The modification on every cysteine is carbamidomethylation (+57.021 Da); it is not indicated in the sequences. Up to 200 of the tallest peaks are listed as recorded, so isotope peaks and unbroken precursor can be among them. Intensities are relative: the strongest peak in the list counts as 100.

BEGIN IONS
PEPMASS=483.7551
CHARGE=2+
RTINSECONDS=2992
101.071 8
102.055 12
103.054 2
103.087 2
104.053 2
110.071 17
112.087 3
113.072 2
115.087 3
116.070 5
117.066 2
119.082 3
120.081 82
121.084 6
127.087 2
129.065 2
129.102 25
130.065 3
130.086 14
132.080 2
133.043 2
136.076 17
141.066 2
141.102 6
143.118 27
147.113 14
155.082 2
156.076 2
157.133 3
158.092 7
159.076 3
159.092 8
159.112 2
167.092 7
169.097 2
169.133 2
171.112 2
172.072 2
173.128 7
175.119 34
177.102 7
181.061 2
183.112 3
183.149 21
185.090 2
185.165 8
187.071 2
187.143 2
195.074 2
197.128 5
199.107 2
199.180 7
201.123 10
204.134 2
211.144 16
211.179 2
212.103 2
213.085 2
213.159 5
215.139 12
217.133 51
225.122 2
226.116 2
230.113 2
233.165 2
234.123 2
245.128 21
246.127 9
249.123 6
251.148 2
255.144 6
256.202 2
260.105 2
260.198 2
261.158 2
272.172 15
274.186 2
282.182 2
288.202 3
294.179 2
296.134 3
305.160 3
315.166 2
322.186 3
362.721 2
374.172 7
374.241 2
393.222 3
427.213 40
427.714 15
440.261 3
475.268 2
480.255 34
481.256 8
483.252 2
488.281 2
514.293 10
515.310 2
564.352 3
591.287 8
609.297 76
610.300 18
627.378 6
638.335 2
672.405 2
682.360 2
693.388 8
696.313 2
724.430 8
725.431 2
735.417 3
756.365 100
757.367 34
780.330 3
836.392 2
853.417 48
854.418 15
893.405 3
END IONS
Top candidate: IPFESAFR
Confidence: very high, 99%
Mods: none
Molecular formula: C46H67N11O12
Calculated monoisotopic mass: 965.4971 Da
Mass error: -1.5 ppm
Share of listed intensity explained: 62%
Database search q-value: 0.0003
From protein: Fatty acyl-CoA reductase 2 (Far2, Q7TNT2)
Position in protein: 329-336
Organism: Mus musculus
Precursor neutral mass: 965.496 Da
Residues the ladder does not order: none
Interpreted peaks: 102.055 [Imm-E], 112.087 [Imm-R-NH3], 120.081 [Imm-F], 121.084 [Imm-F+i], 141.066 [SA-H2O internal], 158.092 [y1-NH3], 159.076 [SA internal], 175.119 [y1], 183.149 [a2], 211.144 [b2], 217.133 [PF-CO internal], 245.128 [PF internal], 305.160 [y2-NH3], 322.186 [y2], 374.172 [PFE internal], 393.222 [y3], 427.213 [y7²⁺], 427.714 [y7²⁺+i], 480.255 [y4], 481.256 [y4+i], 591.287 [y5-H2O], 609.297 [y5], 610.300 [y5+i], 756.365 [y6], 757.367 [y6+i], 836.392 [y7-NH3], 853.417 [y7], 854.418 [y7+i]

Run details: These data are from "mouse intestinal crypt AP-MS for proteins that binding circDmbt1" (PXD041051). Sample origin: Mus musculus. Recorded for this sample: material: intestinal crypt protein extract; treatment: control RNA probe pull-down; extract: biotin RNA probe pull-down eluate. Cleavage enzyme: trypsin. Instrument = Q Exactive; fragmentation = HCD.